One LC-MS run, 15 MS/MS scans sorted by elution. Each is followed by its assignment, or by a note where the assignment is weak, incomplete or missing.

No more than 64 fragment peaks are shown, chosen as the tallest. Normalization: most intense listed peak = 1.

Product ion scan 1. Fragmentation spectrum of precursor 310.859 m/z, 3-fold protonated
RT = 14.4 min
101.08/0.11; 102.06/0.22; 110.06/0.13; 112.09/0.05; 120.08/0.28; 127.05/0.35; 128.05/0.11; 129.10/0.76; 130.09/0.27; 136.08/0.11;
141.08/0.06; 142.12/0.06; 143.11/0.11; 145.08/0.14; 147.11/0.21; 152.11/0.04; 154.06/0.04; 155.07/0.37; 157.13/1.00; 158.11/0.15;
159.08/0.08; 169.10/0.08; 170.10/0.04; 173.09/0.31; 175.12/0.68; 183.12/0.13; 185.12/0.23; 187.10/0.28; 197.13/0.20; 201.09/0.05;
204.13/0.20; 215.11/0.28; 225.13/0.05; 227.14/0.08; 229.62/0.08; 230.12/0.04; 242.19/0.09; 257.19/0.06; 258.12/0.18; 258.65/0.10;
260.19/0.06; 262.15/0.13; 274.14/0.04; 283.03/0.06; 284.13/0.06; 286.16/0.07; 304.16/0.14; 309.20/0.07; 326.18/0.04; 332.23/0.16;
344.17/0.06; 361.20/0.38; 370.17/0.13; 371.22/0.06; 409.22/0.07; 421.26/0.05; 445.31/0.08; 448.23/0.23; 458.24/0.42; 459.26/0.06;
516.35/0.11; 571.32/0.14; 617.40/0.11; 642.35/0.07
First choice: AELTALK[+57.0215]K [low, 40%]; other [low, 60%]
Measured neutral mass: 929.555 Da
Interpreted peaks: 129.10 y1-H2O; 173.09 a2; 130.09 y1-NH3; 102.06 imm E; 147.11 y1; 332.23 y2; 158.11 y2-NH3 2+; 516.35 y4; 617.40 y5; 445.31 y3; 309.20 y5 2+; 201.09 b2; 421.26 y7-H2O 2+

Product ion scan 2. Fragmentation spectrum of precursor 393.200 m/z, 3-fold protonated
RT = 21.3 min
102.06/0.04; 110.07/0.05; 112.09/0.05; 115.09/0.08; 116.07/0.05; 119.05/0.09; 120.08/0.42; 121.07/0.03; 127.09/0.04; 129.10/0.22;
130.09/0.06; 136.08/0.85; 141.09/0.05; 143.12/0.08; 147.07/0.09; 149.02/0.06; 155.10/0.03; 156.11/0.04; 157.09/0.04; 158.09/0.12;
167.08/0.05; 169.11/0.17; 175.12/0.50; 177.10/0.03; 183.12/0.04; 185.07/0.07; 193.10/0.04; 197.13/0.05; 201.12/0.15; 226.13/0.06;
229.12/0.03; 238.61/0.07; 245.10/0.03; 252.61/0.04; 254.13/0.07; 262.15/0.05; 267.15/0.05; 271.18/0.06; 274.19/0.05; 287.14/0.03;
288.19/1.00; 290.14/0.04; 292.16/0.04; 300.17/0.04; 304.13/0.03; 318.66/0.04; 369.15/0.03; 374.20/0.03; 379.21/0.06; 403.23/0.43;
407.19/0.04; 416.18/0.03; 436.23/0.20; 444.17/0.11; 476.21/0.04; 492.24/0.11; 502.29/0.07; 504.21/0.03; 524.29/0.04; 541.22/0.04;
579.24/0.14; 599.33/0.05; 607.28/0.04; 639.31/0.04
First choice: YKDD[+57.0215]PVDLR [low, 45%]; [+57.0215]-YKDDPVDLR [very low, 35%]; other [very low, 20%]
Too few site-determining ions to place the modification firmly.
Measured neutral mass: 1176.578 Da
Interpreted peaks (first sequence): 136.08 imm Y; 175.12 y1; 403.23 y3; 579.24 b4; 158.09 y1-NH3; 271.18 y2-NH3; 112.09 imm R-NH3; 407.19 b3; 416.18 int(KDD[+57.0215])

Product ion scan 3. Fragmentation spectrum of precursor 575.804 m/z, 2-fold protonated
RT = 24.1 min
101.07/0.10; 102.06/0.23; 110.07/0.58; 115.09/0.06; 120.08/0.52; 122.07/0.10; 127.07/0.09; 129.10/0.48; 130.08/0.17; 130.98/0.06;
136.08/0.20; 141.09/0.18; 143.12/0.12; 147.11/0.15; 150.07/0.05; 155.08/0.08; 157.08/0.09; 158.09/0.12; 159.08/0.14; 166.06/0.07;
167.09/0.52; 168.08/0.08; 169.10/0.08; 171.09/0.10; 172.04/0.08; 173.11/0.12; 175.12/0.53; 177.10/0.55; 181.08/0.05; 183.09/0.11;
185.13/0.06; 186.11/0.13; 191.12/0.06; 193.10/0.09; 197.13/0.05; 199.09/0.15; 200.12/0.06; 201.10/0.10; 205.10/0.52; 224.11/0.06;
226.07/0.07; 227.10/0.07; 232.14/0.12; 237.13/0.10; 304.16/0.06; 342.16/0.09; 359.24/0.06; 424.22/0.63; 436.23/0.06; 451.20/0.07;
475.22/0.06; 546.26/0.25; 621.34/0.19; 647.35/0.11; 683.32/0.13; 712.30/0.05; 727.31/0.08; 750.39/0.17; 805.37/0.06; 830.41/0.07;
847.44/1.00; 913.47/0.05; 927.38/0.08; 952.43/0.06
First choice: GFVPEK[+57.0215]NFR [moderate, 75%]; other [very low, 25%]
Measured neutral mass: 1149.593 Da
Interpreted peaks: 847.44 y6; 424.22 y6 2+; 177.10 a2; 175.12 y1; 120.08 imm F; 205.10 b2; 102.06 imm E; 621.34 y4; 750.39 y5; 158.09 y1-NH3; 227.10 int(PE); 830.41 y6-NH3; 436.23 y3; 304.16 b3; 197.13 int(VP)

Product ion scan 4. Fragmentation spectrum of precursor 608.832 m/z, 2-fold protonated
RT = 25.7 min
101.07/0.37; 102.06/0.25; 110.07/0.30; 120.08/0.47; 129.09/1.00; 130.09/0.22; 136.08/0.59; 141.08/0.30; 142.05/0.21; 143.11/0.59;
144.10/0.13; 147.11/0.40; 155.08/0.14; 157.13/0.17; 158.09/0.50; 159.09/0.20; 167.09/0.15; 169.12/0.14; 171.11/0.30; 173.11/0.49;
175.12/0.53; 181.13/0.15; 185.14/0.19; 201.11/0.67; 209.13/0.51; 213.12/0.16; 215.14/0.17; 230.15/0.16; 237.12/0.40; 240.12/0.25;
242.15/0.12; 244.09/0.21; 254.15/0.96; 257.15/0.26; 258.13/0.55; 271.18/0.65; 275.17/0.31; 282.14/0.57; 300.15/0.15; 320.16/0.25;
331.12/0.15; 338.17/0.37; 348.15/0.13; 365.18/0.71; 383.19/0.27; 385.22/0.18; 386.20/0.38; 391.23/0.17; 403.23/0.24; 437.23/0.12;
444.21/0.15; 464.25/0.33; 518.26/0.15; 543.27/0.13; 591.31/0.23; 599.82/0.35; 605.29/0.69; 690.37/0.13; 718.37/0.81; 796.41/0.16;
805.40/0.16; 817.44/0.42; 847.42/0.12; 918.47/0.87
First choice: [+57.0215]-QLTVLSDQQK [very low, 30%]; other [moderate, 70%]
Measured neutral mass: 1215.649 Da
Interpreted peaks: 718.37 y6; 605.29 y5; 271.18 a2; 282.14 b2-NH3; 158.09 a1; 817.44 y7; 147.11 y1; 386.20 y3-NH3; 101.07 imm Q; 599.82 precursor-H2O 2+; 275.17 y2; 383.19 b3-NH3; 403.23 y3; 130.09 y1-NH3; 385.22 y3-H2O; 796.41 b7-H2O; 331.12 int(SDQ); 444.21 int(LSDQ); 518.26 y4

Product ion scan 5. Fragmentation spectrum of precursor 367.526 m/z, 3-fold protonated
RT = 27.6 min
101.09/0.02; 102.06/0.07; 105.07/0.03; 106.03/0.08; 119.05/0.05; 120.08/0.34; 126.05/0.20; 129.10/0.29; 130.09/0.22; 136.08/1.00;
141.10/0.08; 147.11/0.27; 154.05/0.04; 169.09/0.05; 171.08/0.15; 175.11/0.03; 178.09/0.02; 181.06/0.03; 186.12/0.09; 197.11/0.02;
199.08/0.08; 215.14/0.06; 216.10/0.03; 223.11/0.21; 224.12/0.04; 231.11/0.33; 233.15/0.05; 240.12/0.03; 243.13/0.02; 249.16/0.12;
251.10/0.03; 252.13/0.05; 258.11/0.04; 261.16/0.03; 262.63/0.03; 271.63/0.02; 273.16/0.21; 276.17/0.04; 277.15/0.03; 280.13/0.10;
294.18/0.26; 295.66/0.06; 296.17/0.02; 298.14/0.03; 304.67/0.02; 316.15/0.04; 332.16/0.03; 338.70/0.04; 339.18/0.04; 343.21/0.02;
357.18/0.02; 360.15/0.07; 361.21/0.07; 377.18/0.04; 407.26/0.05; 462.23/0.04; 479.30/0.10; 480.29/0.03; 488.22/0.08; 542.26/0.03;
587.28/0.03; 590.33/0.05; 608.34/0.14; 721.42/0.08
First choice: ESYLEK[+57.0215]FK [moderate, 70%]; other [very low, 30%]
Measured neutral mass: 1099.556 Da
Interpreted peaks: 136.08 imm Y; 120.08 imm F; 129.10 y1-H2O; 294.18 y2; 130.09 y1-NH3; 608.34 y4; 479.30 y3; 721.42 y5; 102.06 a1; 361.21 y5 2+; 590.33 y4-H2O; 276.17 y2-H2O; 462.23 int(EK[+57.0215]F); 277.15 y2-NH3; 304.67 y4 2+

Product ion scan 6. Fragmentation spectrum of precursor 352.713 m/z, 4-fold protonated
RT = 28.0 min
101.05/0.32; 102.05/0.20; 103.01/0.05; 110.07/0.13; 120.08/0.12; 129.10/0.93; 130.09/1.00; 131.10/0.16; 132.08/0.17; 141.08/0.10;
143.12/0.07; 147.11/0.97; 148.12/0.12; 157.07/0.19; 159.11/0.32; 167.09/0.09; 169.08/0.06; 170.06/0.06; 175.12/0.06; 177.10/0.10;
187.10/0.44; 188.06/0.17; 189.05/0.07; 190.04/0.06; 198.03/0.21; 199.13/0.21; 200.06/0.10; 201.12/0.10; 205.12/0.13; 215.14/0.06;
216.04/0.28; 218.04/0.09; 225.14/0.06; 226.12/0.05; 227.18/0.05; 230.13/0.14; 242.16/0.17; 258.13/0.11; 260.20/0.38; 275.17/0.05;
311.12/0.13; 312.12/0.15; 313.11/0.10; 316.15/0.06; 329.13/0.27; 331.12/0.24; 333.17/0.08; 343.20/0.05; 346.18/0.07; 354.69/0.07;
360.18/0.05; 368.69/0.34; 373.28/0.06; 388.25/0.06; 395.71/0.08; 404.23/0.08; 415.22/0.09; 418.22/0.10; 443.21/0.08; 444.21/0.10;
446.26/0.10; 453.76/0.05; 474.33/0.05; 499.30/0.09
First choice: [+57.0215]-ANKLDHVVTIIK [low, 50%]; ANKLDH[+57.0215]VVTIIK [very low, 20%]; other [very low, 30%]
Too few site-determining ions to place the modification firmly.
Measured neutral mass: 1406.823 Da
Interpreted peaks (first sequence): 130.09 y1-NH3; 147.11 y1; 129.10 y1-H2O; 260.20 y2; 368.69 b6 2+; 110.07 imm H; 177.10 b3-H2O 2+; 418.22 b7 2+; 373.28 y3; 360.18 b6-NH3 2+; 474.33 y4

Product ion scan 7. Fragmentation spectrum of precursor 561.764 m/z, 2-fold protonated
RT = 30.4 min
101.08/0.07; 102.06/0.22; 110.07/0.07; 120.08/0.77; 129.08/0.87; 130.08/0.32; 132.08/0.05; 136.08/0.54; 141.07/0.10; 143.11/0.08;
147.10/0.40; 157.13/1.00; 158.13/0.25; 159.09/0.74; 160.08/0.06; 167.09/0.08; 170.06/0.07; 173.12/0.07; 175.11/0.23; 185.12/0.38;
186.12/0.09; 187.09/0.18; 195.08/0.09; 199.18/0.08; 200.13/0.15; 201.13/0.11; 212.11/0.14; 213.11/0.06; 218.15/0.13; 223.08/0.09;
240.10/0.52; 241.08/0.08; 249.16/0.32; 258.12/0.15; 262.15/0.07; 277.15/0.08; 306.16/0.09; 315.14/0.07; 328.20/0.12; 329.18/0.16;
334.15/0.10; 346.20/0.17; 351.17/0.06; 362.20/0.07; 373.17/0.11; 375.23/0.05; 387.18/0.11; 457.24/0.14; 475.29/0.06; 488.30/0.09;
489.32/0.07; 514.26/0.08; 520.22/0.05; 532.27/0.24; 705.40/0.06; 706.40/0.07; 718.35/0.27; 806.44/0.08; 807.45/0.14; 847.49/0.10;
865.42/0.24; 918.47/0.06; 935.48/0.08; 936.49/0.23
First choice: EQFWE[+57.0215]QAK [moderate, 75%]; other [very low, 25%]
Measured neutral mass: 1121.513 Da
Interpreted peaks: 120.08 imm F; 240.10 b2-H2O; 718.35 y5; 532.27 y4; 865.42 y6; 102.06 a1; 329.18 y3-NH3; 218.15 y2; 328.20 y3-H2O; 241.08 b2-NH3; 514.26 y4-H2O; 351.17 y5-NH3 2+; 520.22 int(FWE[+57.0215])

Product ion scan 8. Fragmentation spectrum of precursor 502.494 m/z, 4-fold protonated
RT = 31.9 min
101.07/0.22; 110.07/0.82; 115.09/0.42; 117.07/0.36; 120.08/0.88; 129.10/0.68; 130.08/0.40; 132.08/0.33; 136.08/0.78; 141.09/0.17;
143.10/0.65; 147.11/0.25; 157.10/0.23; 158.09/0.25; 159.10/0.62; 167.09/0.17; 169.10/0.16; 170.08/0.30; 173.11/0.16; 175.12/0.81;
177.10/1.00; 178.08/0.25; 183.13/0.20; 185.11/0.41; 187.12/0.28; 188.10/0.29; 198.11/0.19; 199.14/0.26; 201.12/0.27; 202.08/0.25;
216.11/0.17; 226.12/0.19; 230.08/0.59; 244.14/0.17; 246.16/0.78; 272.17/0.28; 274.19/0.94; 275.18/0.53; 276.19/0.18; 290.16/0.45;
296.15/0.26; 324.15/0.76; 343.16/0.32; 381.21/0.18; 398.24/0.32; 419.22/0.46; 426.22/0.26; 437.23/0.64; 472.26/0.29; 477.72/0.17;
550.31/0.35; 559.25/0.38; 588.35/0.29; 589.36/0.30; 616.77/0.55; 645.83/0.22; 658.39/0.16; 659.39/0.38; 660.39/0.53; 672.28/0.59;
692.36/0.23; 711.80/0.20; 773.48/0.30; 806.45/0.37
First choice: HWILPQDYDH[+57.0215]AQAEAR [low, 60%]; HWILPQDYDHAQAE[+57.0215]AR [very low, 10%]; HWILPQDYD[+57.0215]HAQAEAR [very low, 5%]; other [very low, 25%]
Too few site-determining ions to place the modification firmly.
Measured neutral mass: 2005.947 Da
Interpreted peaks (first sequence): 110.07 imm H; 175.12 y1; 136.08 imm Y; 246.16 y2; 324.15 b2; 437.23 b3; 672.28 y11-NH3 2+; 616.77 y10 2+; 419.22 b3-H2O; 559.25 y9 2+; 550.31 b4; 188.10 y3 2+; 296.15 a2; 158.09 y1-NH3; 101.07 imm Q; 477.72 y8 2+

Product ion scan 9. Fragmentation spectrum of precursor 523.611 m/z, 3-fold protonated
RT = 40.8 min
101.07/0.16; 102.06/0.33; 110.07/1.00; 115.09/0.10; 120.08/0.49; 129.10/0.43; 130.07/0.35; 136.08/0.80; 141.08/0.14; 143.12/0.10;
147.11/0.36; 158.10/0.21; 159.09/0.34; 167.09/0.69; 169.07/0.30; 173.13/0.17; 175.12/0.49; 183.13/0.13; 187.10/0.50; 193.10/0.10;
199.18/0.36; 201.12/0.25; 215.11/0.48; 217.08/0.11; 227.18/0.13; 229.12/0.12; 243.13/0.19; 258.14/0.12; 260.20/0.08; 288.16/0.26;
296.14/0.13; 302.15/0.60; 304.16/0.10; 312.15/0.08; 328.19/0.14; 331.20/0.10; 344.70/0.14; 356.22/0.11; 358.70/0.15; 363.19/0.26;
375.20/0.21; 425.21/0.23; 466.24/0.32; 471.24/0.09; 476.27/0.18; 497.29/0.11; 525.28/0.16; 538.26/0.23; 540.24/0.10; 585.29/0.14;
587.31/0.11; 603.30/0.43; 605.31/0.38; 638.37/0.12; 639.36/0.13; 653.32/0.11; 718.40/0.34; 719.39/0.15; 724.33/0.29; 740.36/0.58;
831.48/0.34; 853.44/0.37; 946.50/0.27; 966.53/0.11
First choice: H[+57.0215]TLGHLLSLDSYR [low, 45%]; [+57.0215]-HTLGHLLSLDSYR [very low, 25%]; other [very low, 30%]
Too few site-determining ions to place the modification firmly.
Measured neutral mass: 1567.811 Da
Interpreted peaks (first sequence): 110.07 imm H; 136.08 imm Y; 167.09 a1; 302.15 b5 2+; 740.36 y6; 175.12 y1; 603.30 b5; 853.44 y7; 466.24 b4; 425.21 y3; 358.70 b6 2+; 585.29 b5-H2O; 296.14 b2; 653.32 y5; 966.53 y8; 540.24 y4

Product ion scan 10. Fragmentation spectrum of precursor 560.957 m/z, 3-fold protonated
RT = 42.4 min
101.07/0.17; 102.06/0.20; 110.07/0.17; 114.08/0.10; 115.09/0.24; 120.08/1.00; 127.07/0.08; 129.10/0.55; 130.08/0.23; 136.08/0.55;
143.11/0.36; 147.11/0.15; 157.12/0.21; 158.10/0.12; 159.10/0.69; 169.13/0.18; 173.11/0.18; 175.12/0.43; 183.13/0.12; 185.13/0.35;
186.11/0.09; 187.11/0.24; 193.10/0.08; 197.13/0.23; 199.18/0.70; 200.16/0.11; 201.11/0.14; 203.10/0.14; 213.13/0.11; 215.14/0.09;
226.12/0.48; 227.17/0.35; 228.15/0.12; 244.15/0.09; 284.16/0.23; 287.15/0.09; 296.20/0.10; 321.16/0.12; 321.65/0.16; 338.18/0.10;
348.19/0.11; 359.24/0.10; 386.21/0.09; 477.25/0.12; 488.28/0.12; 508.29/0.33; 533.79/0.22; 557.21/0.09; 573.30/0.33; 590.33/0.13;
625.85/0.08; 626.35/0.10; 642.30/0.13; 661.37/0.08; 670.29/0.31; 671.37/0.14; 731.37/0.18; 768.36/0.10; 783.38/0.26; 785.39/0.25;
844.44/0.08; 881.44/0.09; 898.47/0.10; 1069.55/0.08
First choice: M[+15.9949]TH[+57.0215]NLLLNYGLYR [low, 50%]; [+57.0215]-M[+15.9949]THNLLLNYGLYR [very low, 20%]; other [very low, 30%]
Too few site-determining ions to place the modification firmly.
Measured neutral mass: 1679.849 Da
Interpreted peaks (first sequence): 136.08 imm Y; 175.12 y1; 508.29 y4; 670.29 b5; 783.38 b6; 785.39 y6; 110.07 imm H; 642.30 a5; 321.16 y2-NH3; 768.36 y6-NH3; 338.18 y2; 898.47 y7; 881.44 y7-NH3; 557.21 b4

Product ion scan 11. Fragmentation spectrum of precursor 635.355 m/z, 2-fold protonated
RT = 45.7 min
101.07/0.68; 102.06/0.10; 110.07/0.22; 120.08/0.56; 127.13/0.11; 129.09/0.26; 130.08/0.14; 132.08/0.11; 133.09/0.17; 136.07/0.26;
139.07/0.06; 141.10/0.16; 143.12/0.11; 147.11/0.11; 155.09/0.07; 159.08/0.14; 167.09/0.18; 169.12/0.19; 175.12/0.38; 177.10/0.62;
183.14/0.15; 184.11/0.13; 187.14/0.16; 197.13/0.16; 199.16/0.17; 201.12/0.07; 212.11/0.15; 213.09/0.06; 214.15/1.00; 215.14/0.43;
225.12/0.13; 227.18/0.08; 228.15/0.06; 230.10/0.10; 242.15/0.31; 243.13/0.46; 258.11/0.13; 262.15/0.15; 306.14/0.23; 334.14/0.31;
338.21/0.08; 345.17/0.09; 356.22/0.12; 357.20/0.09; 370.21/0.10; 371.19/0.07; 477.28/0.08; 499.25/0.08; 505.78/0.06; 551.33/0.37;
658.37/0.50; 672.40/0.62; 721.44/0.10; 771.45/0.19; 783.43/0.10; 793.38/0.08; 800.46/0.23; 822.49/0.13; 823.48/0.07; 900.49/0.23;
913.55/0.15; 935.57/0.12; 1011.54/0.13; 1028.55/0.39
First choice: [+57.0215]-ALQELPLC[+57.0215]LR [moderate, 65%]; other [very low, 35%]
Measured neutral mass: 1268.695 Da
Interpreted peaks: 214.15 a2; 101.07 a1; 658.37 y5; 1028.55 y8; 175.12 y1; 242.15 b2; 900.49 y7; 771.45 y6; 1011.54 y8-NH3; 102.06 imm E; 370.21 b3; 499.25 b4; 505.78 y8-H2O 2+

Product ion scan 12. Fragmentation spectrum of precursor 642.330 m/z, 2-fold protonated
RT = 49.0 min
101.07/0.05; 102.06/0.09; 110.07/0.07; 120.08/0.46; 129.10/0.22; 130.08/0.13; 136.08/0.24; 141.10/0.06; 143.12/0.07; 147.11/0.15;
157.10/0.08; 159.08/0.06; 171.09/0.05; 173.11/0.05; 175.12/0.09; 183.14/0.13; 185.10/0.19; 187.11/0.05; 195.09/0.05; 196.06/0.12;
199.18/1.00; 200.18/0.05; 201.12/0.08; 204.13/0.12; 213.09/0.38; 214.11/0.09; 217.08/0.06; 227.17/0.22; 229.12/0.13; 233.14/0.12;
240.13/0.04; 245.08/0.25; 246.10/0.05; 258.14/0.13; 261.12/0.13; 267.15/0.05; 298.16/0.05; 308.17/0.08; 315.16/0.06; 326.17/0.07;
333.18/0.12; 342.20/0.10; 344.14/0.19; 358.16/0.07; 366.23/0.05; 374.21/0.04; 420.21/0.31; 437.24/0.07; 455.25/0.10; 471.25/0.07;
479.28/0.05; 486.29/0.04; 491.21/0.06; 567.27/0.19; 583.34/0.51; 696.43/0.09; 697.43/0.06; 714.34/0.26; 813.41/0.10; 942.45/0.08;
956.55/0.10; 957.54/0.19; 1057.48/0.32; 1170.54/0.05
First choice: LLDEVFFSE[+57.0215]K [moderate, 75%]; other [very low, 25%]
Measured neutral mass: 1282.645 Da
Interpreted peaks: 120.08 imm F; 1057.48 y8; 420.21 y3; 714.34 y5; 227.17 b2; 344.14 int(DEV); 567.27 y4; 147.11 y1; 333.18 y2; 342.20 b3; 813.41 y6; 102.06 imm E; 942.45 y7; 358.16 int(LDE); 315.16 y2-H2O; 491.21 int(DEVF)

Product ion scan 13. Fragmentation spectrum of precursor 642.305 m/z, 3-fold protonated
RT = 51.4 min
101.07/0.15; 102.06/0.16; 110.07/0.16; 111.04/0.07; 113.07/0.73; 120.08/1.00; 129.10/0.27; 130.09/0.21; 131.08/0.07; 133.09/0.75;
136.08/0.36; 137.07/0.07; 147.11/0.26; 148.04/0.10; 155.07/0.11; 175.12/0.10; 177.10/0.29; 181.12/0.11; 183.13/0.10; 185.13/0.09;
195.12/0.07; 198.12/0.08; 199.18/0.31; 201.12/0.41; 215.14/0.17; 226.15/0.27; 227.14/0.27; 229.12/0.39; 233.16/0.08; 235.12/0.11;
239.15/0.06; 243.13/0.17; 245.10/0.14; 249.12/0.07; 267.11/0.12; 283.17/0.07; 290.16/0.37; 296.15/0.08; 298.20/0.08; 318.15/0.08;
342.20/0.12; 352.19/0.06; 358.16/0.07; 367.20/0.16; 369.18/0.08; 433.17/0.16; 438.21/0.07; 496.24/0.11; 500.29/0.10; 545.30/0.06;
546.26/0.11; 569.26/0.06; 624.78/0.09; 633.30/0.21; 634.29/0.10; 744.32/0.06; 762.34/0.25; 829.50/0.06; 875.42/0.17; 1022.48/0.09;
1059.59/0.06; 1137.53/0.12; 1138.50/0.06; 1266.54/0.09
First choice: [+57.0215]-M[+15.9949]LDLLEDFLEHEGYK [moderate, 70%]; other [very low, 30%]
Measured neutral mass: 1923.893 Da
Interpreted peaks: 120.08 imm F; 290.16 a2; 136.08 imm Y; 129.10 y1-H2O; 147.11 y1; 762.34 y6; 130.09 y1-NH3; 633.30 y5; 875.42 y7; 433.17 b3; 102.06 imm E; 110.07 imm H; 367.20 y3; 1137.53 y9; 342.20 int(LDL); 496.24 y4; 546.26 b4; 624.78 y10-H2O 2+; 1022.48 y8; 318.15 b2; 369.18 b3-CH4SO; 438.21 y7 2+; 358.16 int(LED); 744.32 y6-H2O; 569.26 y9 2+

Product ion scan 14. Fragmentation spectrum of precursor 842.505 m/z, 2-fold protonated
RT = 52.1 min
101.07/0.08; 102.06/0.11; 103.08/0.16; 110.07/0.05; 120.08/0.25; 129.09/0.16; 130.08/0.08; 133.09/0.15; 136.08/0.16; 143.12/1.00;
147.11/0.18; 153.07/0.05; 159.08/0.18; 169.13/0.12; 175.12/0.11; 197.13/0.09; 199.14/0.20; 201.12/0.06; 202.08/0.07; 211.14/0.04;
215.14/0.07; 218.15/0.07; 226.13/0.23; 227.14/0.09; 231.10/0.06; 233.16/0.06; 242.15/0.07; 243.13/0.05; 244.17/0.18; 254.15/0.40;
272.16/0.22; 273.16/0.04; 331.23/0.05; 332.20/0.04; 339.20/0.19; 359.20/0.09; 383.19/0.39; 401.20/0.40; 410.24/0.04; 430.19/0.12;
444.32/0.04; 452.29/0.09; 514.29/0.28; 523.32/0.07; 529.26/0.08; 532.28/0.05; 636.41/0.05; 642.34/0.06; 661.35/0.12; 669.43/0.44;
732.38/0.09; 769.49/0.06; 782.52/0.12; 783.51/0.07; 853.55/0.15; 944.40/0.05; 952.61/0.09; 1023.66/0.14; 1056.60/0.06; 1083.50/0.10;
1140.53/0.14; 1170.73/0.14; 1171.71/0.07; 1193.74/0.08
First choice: [+57.0215]-ITELFAVALPQLLAK [moderate, 75%]; other [very low, 25%]
Measured neutral mass: 1682.995 Da
Interpreted peaks: 143.12 a1; 669.43 y6; 254.15 b2-H2O; 401.20 b3; 383.19 b3-H2O; 514.29 b4; 120.08 imm F; 272.16 b2; 339.20 int(LPQ); 244.17 a2; 853.55 y8; 1023.66 y10; 1170.73 y11; 782.52 y7; 661.35 b5; 102.06 imm E; 952.61 y9; 732.38 b6; 452.29 int(LPQL); 101.07 imm Q; 523.32 int(PQLLA); 242.15 int(QL); 218.15 y2; 215.14 int(EL-CO); 201.12 y2-NH3; 231.10 int(TE); 331.23 y3; 243.13 int(EL); 211.14 int(LP); 332.20 int(LFA); 444.32 y4; 410.24 int(ALPQ)

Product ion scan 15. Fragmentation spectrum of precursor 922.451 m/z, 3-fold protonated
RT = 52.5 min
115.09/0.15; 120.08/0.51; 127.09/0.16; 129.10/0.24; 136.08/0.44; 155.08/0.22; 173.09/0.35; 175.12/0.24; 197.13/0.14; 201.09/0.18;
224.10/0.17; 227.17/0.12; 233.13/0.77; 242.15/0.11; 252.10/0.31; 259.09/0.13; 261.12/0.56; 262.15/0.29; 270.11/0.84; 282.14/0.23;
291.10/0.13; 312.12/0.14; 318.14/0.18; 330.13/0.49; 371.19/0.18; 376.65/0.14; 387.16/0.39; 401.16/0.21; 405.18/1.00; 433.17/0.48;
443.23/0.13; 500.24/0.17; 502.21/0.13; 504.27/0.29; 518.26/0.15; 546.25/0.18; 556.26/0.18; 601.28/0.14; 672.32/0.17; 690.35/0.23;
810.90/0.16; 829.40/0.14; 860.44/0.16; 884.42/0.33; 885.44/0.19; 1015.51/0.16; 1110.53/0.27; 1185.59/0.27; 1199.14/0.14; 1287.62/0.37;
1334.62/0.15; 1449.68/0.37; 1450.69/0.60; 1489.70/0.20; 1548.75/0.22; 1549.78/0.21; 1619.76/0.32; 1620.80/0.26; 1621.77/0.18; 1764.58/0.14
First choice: DGPYITAEEAVAVYTTTVH[+57.0215]WLESR [low, 40%]; other [low, 60%]
Measured neutral mass: 2764.331 Da
Interpreted peaks: 405.18 a4; 270.11 b3; 1450.69 y11 iso1; 330.13 int(AEE); 433.17 b4; 136.08 imm Y; 1449.68 y11; 884.42 y6; 252.10 b3-H2O; 504.27 y4; 262.15 y2; 1185.59 y9; 1110.53 y19 2+; 175.12 y1; 690.35 y5; 1548.75 y12; 401.16 int(AEEA); 371.19 int(EAVA); 318.14 int(GPY); 546.25 b5; 1015.51 y17-H2O 2+; 518.26 a5; 312.12 int(AEE-H2O); 242.15 int(AVA)

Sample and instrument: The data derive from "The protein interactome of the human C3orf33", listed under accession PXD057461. The analysed material came from Homo sapiens. The study maps the protein interaction partners of the poorly characterised human protein C3orf33. U2OS cells stably expressing C3orf33 with an N-terminal or C-terminal 3xFlag tag were used for anti-Flag affinity purification followed by mass spectrometry. Experimental condition: strain: U2OS; material: cells; genotype: stable expression of 3xFlag-tagged C3orf33; treatment: anti-Flag affinity purification; medium: DMEM high glucose with 10% FBS; extract: anti-Flag bead eluate (3xFlag peptide competition). Protease for the digest: trypsin. Data were collected on Q Exactive.